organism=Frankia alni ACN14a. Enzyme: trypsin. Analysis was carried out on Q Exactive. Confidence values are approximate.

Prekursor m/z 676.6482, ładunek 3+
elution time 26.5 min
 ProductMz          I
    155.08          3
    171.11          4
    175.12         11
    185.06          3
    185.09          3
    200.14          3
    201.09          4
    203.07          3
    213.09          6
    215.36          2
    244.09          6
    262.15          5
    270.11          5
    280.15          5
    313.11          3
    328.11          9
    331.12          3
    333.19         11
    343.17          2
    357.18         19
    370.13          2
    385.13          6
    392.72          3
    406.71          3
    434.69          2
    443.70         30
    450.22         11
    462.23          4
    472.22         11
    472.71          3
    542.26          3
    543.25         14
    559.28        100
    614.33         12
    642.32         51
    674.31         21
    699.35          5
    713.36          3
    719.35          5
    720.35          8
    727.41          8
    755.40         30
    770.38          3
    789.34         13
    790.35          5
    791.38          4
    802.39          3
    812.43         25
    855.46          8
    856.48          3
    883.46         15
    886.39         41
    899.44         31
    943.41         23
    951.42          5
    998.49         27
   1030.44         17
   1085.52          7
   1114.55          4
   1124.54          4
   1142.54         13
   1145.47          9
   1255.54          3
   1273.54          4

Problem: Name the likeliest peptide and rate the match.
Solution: ARDEAVLGADSGPDDPEASR 99%

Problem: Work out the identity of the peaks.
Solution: 175.12 = y_1 | 262.15 = y_2 | 333.19 = y_3 | 462.23 = y_4 | 559.28 = y_5 | 280.15 = y_5(2+) | 674.31 = y_6 | 789.34 = y_7 | 886.39 = y_8 | 443.70 = y_8(2+) | 943.41 = y_9 | 1030.44 = y_10 | 1145.47 = y_11 | 1273.54 = y_13 | 343.17 = b_3 | 472.22 = b_4 | 543.25 = b_5 | 642.32 = b_6 | 755.40 = b_7 | 812.43 = b_8 | 406.71 = b_8(2+) | 883.46 = b_9 | 998.49 = b_10 | 1085.52 = b_11 | 1142.54 = b_12 | 542.26 = y_5-NH3 | 434.69 = y_8-H2O(2+) | 1124.54 = b_12-H2O | 614.33 = a_6 | 727.41 = a_7 | 855.46 = a_9 | 1114.55 = a_12 | 155.08 = internal GP | 171.11 = internal AV | 185.06 = internal DS-H2O | 185.09 = internal PD-CO | 201.09 = internal EA | 203.07 = internal DS | 213.09 = internal PD | 244.09 = internal GAD | 270.11 = internal GPD | 328.11 = internal PDD | 331.12 = internal GADS | 357.18 = internal LGAD | 385.13 = internal GPDD